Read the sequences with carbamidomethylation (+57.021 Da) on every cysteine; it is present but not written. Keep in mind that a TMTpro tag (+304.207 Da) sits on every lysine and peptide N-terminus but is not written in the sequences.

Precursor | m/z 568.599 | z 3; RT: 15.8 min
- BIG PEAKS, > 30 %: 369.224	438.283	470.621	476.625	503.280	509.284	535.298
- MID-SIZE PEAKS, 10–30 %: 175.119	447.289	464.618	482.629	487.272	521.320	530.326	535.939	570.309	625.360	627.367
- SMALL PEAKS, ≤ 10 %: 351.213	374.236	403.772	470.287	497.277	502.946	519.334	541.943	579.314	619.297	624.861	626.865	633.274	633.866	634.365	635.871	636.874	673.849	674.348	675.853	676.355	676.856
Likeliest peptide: S(ph)KS(ph)PS(ph)PPR, probability 0.99
PTMs: phosphorylation on S1, phosphorylation on S3 and phosphorylation on S5; Formula: C52[13C]14H115N14[15N]4O27P3; Bonds covered: 3 of 7; From protein: Apoptotic chromatin condensation inducer in the nucleus (ACIN1, Q9UKV3); Position in protein: 384-391; Order not fixed by the main ion series: S1-S3, P4-S5
Fragment matches: y1 175.119 | y3-18 351.213 | y3 369.224 | b2-98^2 403.772 | b3-98^2 487.272 | y5-98 535.298 | precursor-98^3 535.939 | b5-98^2 619.297 | y5 633.274

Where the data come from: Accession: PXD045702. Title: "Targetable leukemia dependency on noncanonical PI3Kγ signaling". The sample comes from Homo sapiens. The study examines the dependency of acute leukemia cells on noncanonical PI3Kγ signaling, including PAK1 as a substrate, and the effects of the PI3Kγ inhibitor eganelisib. These runs are two injections of one TMTpro-18plex multiplexed phosphopeptide-enriched sample, so the conditions are mixed within each run. enzyme=trypsin. Instrument = Orbitrap Fusion Lumos; fragmentation = HCD.